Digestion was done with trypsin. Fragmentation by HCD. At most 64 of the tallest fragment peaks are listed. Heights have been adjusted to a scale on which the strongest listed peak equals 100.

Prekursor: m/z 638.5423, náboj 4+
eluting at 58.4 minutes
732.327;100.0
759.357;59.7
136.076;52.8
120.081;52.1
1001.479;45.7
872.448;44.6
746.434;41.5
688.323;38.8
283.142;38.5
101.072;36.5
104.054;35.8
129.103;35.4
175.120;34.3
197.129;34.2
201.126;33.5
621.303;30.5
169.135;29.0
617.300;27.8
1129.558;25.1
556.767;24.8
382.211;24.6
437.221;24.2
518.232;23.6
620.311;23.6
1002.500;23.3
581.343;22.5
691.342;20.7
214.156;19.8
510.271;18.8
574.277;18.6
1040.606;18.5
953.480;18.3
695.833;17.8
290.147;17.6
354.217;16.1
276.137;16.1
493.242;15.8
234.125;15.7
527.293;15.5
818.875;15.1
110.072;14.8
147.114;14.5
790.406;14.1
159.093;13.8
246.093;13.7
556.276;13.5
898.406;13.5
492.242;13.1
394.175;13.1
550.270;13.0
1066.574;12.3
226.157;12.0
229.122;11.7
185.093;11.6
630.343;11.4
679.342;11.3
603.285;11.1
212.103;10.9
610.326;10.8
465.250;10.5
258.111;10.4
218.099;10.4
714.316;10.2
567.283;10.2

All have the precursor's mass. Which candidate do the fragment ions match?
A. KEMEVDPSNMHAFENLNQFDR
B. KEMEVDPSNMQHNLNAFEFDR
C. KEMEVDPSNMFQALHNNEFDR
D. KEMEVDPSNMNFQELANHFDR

Select D (KEMEVDPSNMNFQELANHFDR). How many b and y ions does each candidate match? 8 for A, 8 for B, 7 for C and 13 for D.

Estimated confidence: 0.99
Marked peaks: 101.072 -> Imm-Q, 104.054 -> Imm-M, 110.072 -> Imm-H, 120.081 -> Imm-F, 175.120 -> y1, 185.093 -> PS internal, 218.099 -> NM-28 internal, 246.093 -> NM internal, 258.111 -> QE internal, 276.137 -> FQ internal, 290.147 -> y2, 437.221 -> y3, 492.242 -> y8-18^2+, 518.232 -> b4, 556.276 -> y9-18^2+, 556.767 -> y9-17^2+, 574.277 -> y4, 617.300 -> b5, 688.323 -> y5, 695.833 -> y11^2+, 714.316 -> b6-18, 732.327 -> b6, 759.357 -> y6, 872.448 -> y7, 898.406 -> b8-18, 1001.479 -> y8, 1129.558 -> y9